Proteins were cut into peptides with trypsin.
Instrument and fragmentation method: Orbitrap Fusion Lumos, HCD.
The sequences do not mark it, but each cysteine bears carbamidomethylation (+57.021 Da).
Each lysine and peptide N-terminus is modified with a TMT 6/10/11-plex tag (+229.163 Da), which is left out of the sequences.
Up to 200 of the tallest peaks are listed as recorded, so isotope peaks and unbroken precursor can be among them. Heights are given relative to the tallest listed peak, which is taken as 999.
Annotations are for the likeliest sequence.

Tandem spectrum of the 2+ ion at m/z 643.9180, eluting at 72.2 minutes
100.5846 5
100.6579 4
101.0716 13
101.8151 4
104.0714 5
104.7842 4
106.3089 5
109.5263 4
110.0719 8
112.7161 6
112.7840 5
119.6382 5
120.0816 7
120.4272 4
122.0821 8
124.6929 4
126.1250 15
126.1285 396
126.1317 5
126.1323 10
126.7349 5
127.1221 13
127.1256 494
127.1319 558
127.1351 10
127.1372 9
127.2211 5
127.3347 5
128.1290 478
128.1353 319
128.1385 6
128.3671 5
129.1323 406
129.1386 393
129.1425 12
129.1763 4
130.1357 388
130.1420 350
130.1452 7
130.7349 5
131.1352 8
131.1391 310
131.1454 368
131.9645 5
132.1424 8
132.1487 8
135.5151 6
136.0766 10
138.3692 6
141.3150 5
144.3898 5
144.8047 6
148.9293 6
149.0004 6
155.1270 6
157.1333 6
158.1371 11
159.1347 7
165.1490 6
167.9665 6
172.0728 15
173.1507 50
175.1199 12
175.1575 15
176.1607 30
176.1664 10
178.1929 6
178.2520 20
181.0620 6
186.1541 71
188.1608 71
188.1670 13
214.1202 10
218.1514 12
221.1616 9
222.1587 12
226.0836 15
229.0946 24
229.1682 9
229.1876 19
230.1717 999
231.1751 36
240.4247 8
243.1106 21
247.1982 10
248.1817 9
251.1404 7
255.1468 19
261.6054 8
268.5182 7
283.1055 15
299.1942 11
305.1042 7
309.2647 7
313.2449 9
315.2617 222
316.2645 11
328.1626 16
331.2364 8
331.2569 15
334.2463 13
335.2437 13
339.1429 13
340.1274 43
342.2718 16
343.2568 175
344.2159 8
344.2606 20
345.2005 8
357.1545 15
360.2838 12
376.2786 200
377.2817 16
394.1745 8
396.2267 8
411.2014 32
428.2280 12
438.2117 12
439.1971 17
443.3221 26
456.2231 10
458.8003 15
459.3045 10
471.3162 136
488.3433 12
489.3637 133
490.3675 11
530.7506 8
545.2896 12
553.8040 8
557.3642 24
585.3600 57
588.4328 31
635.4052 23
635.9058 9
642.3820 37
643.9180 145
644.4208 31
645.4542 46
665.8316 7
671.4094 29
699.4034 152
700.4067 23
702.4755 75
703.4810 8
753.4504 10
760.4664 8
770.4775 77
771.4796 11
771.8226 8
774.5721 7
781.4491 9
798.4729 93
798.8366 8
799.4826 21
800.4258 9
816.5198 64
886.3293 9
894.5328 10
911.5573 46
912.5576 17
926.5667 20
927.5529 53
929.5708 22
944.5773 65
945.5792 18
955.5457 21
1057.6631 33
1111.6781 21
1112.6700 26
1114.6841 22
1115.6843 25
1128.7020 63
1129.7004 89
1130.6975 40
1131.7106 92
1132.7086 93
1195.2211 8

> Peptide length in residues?
Residues: 8.

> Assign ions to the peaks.
376.2786 [y1] | 489.3637 [y2] | 588.4328 [y3] | 702.4755 [y5] | 816.5198 [y6] | 944.5773 [y7] | 343.2568 [b1] | 471.3162 [b2] | 585.3600 [b3] | 699.4034 [b5] | 798.4729 [b6] | 911.5573 [b7] | 927.5529 [y7-NH3] | 781.4491 [b6-NH3] | 894.5328 [b7-NH3] | 315.2617 [a1] | 443.3221 [a2] | 557.3642 [a3] | 671.4094 [a5] | 770.4775 [a6] | 635.4052 [parent-NH3++] | 643.9180 [parent++] | 214.1202 [internal-GGV] | 229.0946 [internal-NGG] | 328.1626 [internal-NGGV] | 357.1545 [internal-QNGG] | 101.0716 [Imm-Q] | 230.1717 [intact tag] | 126.1250 [reporter] | 126.1285 [reporter] | 126.1317 [reporter] | 126.1323 [reporter] | 127.1221 [reporter] | 127.1256 [reporter] | 127.1319 [reporter] | 127.1351 [reporter] | 127.1372 [reporter] | 128.1290 [reporter] | 128.1353 [reporter] | 128.1385 [reporter] | 129.1323 [reporter] | 129.1386 [reporter] | 129.1425 [reporter] | 130.1357 [reporter] | 130.1420 [reporter] | 130.1452 [reporter] | 131.1352 [reporter] | 131.1391 [reporter] | 131.1454 [reporter] | 132.1424 [reporter iso1] | 132.1487 [reporter iso1] | 231.1751 [intact tag iso1] | 316.2645 [a1 iso1] | 344.2606 [b1 iso1] | 377.2817 [y1 iso1] | 490.3675 [y2 iso1] | 635.9058 [parent-NH3++ iso1] | 644.4208 [parent++ iso1] | 700.4067 [b5 iso1] | 703.4810 [y5 iso1] | 771.4796 [a6 iso1] | 799.4826 [b6 iso1] | 912.5576 [b7 iso1] | 945.5792 [y7 iso1]

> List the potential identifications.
{"IQNGGVLK": "99%"}

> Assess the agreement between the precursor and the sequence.
Expected m/z 643.9135; deviation +7.1 ppm.

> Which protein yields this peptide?
Pyruvate kinase (Dhaf_2755, B8FWG8), residues 145 to 152.

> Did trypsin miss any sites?
Zero.

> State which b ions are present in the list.
b1, b2, b3, b5, b6 and b7.